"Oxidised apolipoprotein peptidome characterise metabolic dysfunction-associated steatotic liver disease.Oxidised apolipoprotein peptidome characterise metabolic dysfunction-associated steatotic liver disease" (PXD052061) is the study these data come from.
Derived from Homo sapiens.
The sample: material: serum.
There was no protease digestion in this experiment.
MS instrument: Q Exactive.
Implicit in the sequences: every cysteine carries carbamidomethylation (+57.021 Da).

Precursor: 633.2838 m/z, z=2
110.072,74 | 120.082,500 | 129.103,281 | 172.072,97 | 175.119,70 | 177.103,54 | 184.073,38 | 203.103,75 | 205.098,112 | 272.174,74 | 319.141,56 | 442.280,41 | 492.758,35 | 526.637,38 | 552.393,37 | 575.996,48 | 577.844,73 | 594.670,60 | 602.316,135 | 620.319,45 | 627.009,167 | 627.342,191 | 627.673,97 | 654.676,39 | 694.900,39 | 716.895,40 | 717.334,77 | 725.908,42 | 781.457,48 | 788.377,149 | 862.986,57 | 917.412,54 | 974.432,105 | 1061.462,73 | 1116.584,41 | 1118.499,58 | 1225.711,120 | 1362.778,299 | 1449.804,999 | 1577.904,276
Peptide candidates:
1) FGSGEADCGLRP | 99%
Formula: C52H80N16O19S; Mass error: +1.9 ppm; Bonds covered: 9 of 11; Organism: Homo sapiens; Order taken from the database: G9-L10, R11-P12
Peak labels: 272.174 = y2, 442.280 = y4, 602.316 = y5, 717.334 = y6, 788.377 = y7, 917.412 = y8, 974.432 = y9, 1061.462 = y10, 1118.499 = y11, 205.098 = b2, 177.103 = a2, 120.082 = F immonium